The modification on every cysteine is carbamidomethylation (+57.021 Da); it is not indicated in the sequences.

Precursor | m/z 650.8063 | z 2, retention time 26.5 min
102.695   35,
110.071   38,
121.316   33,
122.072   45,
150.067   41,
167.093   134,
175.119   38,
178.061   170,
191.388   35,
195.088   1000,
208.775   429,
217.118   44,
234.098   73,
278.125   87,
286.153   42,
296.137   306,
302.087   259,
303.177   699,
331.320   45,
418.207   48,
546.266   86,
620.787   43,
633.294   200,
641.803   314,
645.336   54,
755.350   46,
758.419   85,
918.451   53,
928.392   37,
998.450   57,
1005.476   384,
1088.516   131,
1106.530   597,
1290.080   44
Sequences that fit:
1. GHTSCLVQDQR (almost certain)
Theoretical neutral mass: 1299.5990 Da | Mass error: -0.7 ppm | Explained intensity: 73% | Cleavages seen: 9 of 10 | Source protein: D-alanine aminotransferase (BSQ49_05380, A0A3Q8C9G4) | Position in protein: 130-140 | Organism: Liquorilactobacillus hordei | Measured neutral mass: 1299.598 Da | Stretches of unproven order: G1-H2
Marked peaks: {"b2": 195.09, "y2": 303.18, "y9": 1106.53, "y8": 1005.48, "p-H2O^2": 641.80, "b3": 296.14, "a2": 167.09, "y9-H2O": 1088.52, "b3-H2O": 278.13, "y4": 546.27, "y6": 758.42, "b9": 998.45, "y5": 645.34, "y7": 918.45, "y3": 418.21, "b7": 755.35, "y2-NH3": 286.15, "y1": 175.12, "immonium H": 110.07}

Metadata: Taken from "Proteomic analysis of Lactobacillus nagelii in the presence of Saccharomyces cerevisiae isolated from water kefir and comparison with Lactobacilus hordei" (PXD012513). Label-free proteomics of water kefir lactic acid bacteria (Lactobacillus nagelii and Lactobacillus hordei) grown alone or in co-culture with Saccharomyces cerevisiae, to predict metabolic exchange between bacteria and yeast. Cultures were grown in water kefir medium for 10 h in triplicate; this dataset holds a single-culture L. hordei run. Conditions of this sample: organism: Liquorilactobacillus hordei; strain: TMW 1.1822; material: whole culture cells; treatment: none (single culture); time: 10 hour; medium: water kefir medium. Cleaved with trypsin. Peptides were fragmented with HCD and the spectra were recorded on Q Exactive HF.